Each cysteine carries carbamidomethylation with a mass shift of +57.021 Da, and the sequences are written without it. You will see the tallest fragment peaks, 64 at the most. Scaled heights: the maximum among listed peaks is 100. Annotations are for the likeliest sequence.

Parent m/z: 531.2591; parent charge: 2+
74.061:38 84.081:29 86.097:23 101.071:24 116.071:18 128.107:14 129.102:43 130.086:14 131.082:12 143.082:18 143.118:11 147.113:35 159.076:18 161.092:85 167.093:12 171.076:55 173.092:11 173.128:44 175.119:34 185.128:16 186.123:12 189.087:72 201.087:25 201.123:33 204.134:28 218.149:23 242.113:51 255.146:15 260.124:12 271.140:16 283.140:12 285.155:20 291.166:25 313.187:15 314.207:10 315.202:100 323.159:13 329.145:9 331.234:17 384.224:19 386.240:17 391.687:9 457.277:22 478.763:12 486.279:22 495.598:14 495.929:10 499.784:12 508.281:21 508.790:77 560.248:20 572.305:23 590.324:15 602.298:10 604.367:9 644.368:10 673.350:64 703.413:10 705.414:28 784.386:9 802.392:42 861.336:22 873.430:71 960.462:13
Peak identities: y1+ at 147.113; y2+ at 218.149; y3+ at 315.202; y4+ at 386.240; y5+ at 457.277; y6+ at 572.305; y7+ at 673.350; y8+ at 802.392; y9+ at 873.430; y10+ at 960.462; b2+ at 189.087; b3+ at 260.124; y1-H2O+ at 129.102; y1-NH3+ at 130.086; y2-NH3+ at 201.123; y8-H2O+ at 784.386; b2-H2O+ at 171.076; b3-H2O+ at 242.113; a1+ at 74.061; a2+ at 161.092; int(SA-CO) at 131.082; int(AA) at 143.082; int(SA) at 159.076; int(AE-CO) at 173.092; int(AE) at 201.087; immonium K-NH3 at 84.081
Possible identities:
#1 TSAETDAAPAK, confident, 99%
PTMs: none; Calculated mass: 1060.5037 Da; Precursor error: -0.0 ppm; Share of listed intensity explained: 57%; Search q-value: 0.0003; Measured neutral mass: 1060.504 Da; Residues the ladder does not order: none

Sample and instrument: Recorded for this sample: organism: Synechococcus; treatment: cyanophage infection. Enzyme: trypsin. Precursors were fragmented using HCD; instrument: Q Exactive.